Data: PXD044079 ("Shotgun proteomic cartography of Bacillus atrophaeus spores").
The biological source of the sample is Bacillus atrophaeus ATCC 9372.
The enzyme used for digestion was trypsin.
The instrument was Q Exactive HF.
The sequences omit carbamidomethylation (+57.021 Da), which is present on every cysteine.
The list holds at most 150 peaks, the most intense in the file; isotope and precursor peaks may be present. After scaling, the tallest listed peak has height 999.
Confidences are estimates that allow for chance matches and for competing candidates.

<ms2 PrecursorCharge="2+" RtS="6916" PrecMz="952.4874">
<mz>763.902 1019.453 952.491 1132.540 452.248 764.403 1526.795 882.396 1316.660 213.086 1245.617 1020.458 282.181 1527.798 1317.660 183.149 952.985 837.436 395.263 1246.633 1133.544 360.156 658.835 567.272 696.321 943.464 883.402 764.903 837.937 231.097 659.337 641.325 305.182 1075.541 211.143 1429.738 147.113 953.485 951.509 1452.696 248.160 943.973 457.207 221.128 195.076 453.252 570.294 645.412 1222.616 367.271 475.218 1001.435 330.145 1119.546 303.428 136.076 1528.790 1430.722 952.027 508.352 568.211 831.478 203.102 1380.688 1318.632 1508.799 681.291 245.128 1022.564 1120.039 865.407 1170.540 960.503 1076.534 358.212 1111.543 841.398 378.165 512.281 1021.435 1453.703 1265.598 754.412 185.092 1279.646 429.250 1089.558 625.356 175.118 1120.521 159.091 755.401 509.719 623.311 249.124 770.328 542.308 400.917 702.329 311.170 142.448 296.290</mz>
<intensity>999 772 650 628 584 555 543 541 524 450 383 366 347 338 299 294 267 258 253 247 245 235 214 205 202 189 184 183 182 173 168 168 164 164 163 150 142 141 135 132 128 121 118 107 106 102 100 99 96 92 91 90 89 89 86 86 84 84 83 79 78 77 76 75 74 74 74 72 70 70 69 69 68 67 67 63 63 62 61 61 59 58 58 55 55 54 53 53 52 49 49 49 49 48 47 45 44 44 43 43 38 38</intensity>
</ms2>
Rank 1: ETFPIALLHWEDFGTK
How sure: 0.99
PTMs: none
Matched intensity: 73%
Backbone bonds with an ion: 14 of 15
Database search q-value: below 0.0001
Neutral mass: 1902.960 Da
Residues the ladder does not order: E1-T2
Fragment ions: 147.113 is y1 | 159.091 is W immonium | 183.149 is int(PI-CO) | 203.102 is a2 | 211.143 is int(PI) | 213.086 is b2-H2O | 221.128 is int(TF-CO) | 231.097 is b2 | 245.128 is int(FP) | 248.160 is y2 | 249.124 is int(TF) | 282.181 is int(PIA) | 305.182 is y3 | 358.212 is int(FPI) | 360.156 is b3-H2O | 378.165 is b3 | 395.263 is int(PIAL) | 429.250 is int(FPIA) | 452.248 is y4 | 453.252 is y4 13C | 457.207 is b4-H2O | 475.218 is b4 | 508.352 is int(PIALL) | 567.272 is y5 | 568.211 is int(HWED) | 570.294 is b5-H2O | 623.311 is y10++ | 641.325 is b6-H2O | 658.835 is y11++ | 659.337 is y11++ 13C | 696.321 is y6 | 754.412 is b7-H2O | 763.902 is y13++ | 764.403 is y13++ 13C | 764.903 is y13++ 13C2 | 837.436 is y14++ | 837.937 is y14++ 13C | 882.396 is y7 | 883.402 is y7 13C | 1001.435 is y8-H2O | 1019.453 is y8 | 1020.458 is y8 13C | 1022.564 is b9 | 1132.540 is y9 | 1133.544 is y9 13C | 1245.617 is y10 | 1316.660 is y11 | 1317.660 is y11 13C | 1429.738 is y12 | 1508.799 is y13-H2O | 1526.795 is y13 | 1527.798 is y13 13C | 1528.790 is y13 13C2